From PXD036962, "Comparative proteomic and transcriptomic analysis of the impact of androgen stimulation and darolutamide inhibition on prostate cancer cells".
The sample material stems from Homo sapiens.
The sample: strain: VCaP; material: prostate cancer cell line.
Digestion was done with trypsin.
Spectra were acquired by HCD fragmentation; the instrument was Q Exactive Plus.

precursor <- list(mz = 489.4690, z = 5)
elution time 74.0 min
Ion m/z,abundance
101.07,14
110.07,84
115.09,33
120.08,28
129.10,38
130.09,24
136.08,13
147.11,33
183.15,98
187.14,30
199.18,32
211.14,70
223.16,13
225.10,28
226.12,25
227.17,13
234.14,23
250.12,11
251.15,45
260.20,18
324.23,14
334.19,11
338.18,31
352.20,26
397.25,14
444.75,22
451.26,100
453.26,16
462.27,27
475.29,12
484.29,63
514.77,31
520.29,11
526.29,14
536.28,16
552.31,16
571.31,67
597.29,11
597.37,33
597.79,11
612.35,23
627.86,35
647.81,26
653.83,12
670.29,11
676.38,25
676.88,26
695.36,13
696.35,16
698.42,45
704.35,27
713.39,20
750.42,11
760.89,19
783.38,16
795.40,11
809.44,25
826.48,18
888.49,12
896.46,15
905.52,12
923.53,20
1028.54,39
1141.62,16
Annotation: [(110.07, "Imm-H"), (484.29, "y4+"), (698.42, "y6+"), (129.10, "y1-H2O+"), (147.11, "y1+"), (597.37, "y5+"), (338.18, "internal LSH"), (187.14, "a2+"), (462.27, "y8++"), (704.35, "b12++"), (647.81, "b11++"), (352.20, "b3+"), (130.09, "y1-NH3+"), (923.53, "y8+"), (760.89, "b13++"), (260.20, "y2+"), (826.48, "y7+"), (536.28, "b5-H2O+"), (453.26, "y8-H2O++"), (324.23, "internal LIP"), (101.07, "Imm-Q"), (397.25, "y3+"), (695.36, "b12-H2O++"), (905.52, "y8-H2O+"), (334.19, "b3-H2O+")]
Putative peptide: TLHTTASNW(diox)LHLIPQTLSHLK (80%)